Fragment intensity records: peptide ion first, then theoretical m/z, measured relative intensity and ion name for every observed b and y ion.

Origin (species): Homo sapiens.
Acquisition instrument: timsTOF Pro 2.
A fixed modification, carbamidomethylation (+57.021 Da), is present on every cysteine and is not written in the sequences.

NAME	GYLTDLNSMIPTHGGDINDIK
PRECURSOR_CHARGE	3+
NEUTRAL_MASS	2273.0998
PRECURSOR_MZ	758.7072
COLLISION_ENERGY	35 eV
mass,Rel. Int. %,annotation
221.09,89,b2
334.18,63,b3
375.22,33,y3
435.22,71,b4
484.74,48,y9++
489.27,31,y4
550.25,46,b5
583.79,69,y11++
602.35,44,y5
640.34,86,y12++
663.33,30,b6
749.37,44,y14++
774.40,61,y7
777.38,63,b7
779.37,42,b15++
806.39,78,y15++
831.42,54,y8
862.94,32,y16++
920.45,97,y17++
950.45,16,b18++
968.48,37,y9
970.97,94,y18++
995.45,39,b9
1027.51,45,y19++
1069.53,43,y10
1166.58,100,y11
//

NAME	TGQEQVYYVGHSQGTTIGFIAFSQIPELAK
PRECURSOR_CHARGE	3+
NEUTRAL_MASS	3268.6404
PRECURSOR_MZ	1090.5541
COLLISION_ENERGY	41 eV
mass,Rel. Int. %,annotation
287.14,49,b3
416.18,56,b4
557.33,69,y5
608.85,48,y11++
643.30,94,b6
670.41,64,y6
798.47,35,y7
806.37,57,b7
868.90,42,b16++
885.50,48,y8
925.44,100,b17++
1027.48,45,b19++
1032.57,9,y9
1084.03,73,b20++
1101.58,94,y21++
1103.61,26,y10
1119.54,46,b21++
1193.08,9,b22++
1216.69,14,y11
1300.62,81,b24++
1357.17,48,b25++
1420.78,82,y13
1556.29,47,y28++
//

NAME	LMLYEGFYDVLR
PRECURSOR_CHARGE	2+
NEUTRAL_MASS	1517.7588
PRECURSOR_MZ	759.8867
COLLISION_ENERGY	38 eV
mass,Rel. Int. %,annotation
245.13,100,b2
358.22,23,b3
387.27,54,y3
502.30,20,y4
521.28,18,b4
665.36,53,y5
812.43,54,y6
869.45,20,y7
998.49,50,y8
1161.56,88,y9
1274.64,41,y10
1405.68,25,y11
//

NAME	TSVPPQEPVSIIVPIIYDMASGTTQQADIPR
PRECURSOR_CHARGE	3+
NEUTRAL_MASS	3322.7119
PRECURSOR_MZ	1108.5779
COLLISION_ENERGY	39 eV
mass,Rel. Int. %,annotation
272.17,100,y2
385.26,82,y3
500.28,37,y4
571.32,55,y5
688.34,70,y13++
699.38,11,y6
739.36,19,b7
827.44,54,y7
883.92,62,y16++
935.48,40,b9
988.99,69,y18++
1029.53,29,y9
1086.55,49,y10
1135.60,56,b11
1173.59,73,y11
1244.62,58,y12
1248.68,24,b12
1347.75,61,b13
1518.79,57,y28++
//

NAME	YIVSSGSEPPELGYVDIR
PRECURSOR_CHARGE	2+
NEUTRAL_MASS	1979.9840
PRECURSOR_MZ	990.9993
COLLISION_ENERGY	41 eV
mass,Rel. Int. %,annotation
277.15,61,b2
376.22,35,b3
403.23,100,y3
502.30,90,y4
607.31,64,b6
694.34,67,b7
823.38,89,b8
835.47,90,y7
964.51,47,y8
1061.56,26,y9
1158.62,89,y10
1518.74,46,y14
//

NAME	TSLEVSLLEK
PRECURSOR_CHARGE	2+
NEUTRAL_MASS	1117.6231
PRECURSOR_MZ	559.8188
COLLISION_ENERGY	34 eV
mass,Rel. Int. %,annotation
276.16,98,y2
389.24,100,y3
502.32,19,y4
589.36,66,y5
688.42,19,y6
817.47,23,y7
930.55,34,y8
1017.58,37,y9
//

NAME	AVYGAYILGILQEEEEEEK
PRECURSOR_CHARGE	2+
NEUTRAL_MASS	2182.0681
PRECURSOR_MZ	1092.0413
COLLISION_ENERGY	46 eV
mass,Rel. Int. %,annotation
334.18,29,b3
391.20,97,b4
462.23,71,b5
534.24,95,y4
625.30,72,b6
663.28,15,y5
738.38,64,b7
792.33,100,y6
851.47,23,b8
908.49,66,b9
921.37,29,y7
1021.57,66,b10
1049.43,53,y8
1134.66,47,b11
1162.51,78,y9
1262.71,51,b12
1275.60,11,y10
1332.62,34,y11
1445.70,33,y12
1558.78,80,y13
//

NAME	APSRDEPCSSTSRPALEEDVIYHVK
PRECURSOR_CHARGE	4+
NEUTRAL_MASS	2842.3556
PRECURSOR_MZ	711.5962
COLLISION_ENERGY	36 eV
mass,Rel. Int. %,annotation
377.18,72,b7++
383.24,88,y3
437.25,40,y7++
457.20,63,b8++
527.26,31,b5
546.30,58,y4
656.30,61,b6
658.35,8,y11++
659.39,50,y5
716.32,63,b13++
758.46,63,y6
800.36,75,b15++
828.44,97,y14++
873.48,64,y7
921.43,67,b17++
922.48,33,y16++
966.00,48,y17++
985.95,34,b18++
1002.53,29,y8
1043.46,100,b19++
1046.01,76,y18++
1087.45,37,b10
1092.99,37,b20++
1094.54,24,y19++
1131.57,25,y9
1149.54,39,b21++
1386.67,36,y24++
//

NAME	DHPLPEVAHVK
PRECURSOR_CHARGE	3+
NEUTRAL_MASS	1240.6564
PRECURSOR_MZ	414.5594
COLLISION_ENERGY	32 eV
mass,Rel. Int. %,annotation
246.18,61,y2
253.09,100,b2
350.15,14,b3
383.24,39,y3
454.28,58,y4
463.23,48,b4
553.35,26,y5
560.28,48,b5
682.39,34,y6
779.44,30,y7
//